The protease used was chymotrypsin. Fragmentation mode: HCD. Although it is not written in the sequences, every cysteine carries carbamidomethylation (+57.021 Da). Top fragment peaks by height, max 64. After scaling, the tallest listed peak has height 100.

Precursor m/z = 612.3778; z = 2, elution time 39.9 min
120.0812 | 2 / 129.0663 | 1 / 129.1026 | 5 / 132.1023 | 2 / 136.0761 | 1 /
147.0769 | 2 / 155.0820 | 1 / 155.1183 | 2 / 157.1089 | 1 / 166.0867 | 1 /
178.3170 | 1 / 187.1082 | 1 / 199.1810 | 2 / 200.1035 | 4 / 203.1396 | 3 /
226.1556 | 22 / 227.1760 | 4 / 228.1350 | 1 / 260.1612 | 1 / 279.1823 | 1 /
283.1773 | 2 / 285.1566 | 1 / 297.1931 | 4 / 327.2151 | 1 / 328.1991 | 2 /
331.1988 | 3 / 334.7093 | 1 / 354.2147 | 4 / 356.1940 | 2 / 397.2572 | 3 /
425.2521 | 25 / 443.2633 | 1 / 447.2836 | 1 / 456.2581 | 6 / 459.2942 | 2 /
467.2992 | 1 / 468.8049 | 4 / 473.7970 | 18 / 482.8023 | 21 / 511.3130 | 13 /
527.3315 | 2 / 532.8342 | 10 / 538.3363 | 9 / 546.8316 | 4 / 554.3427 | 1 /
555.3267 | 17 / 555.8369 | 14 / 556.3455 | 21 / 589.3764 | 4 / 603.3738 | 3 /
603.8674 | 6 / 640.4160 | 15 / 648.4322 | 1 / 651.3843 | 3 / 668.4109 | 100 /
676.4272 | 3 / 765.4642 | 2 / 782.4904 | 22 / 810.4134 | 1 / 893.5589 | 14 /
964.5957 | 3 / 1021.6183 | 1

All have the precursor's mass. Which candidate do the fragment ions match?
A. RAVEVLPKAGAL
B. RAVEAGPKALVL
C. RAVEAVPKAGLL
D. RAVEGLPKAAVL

Select A (RAVEVLPKAGAL).

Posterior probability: 0.99
Fragment assignments: int(AG) at 129.0663; y1 at 132.1023; int(AGA) at 200.1035; y2 at 203.1396; int(PK) at 226.1556; y3 at 260.1612; int(PKA) at 297.1931; b3 at 327.2151; int(KAGA) at 328.1991; y4 at 331.1988; b6 2+ at 334.7093; int(PKAG) at 354.2147; int(PKAGA) at 425.2521; b8 2+ at 447.2836; b4 at 456.2581; y5 at 459.2942; b9-H2O 2+ at 473.7970; b9 2+ at 482.8023; b10 2+ at 511.3130; a5 at 527.3315; b11 2+ at 546.8316; b5 at 555.3267; y6 at 556.3455; parent-H2O 2+ at 603.3738; parent-NH3 2+ at 603.8674; a6 at 640.4160; b6-NH3 at 651.3843; b6 at 668.4109; b7 at 765.4642; b8 at 893.5589; b9 at 964.5957; b10 at 1021.6183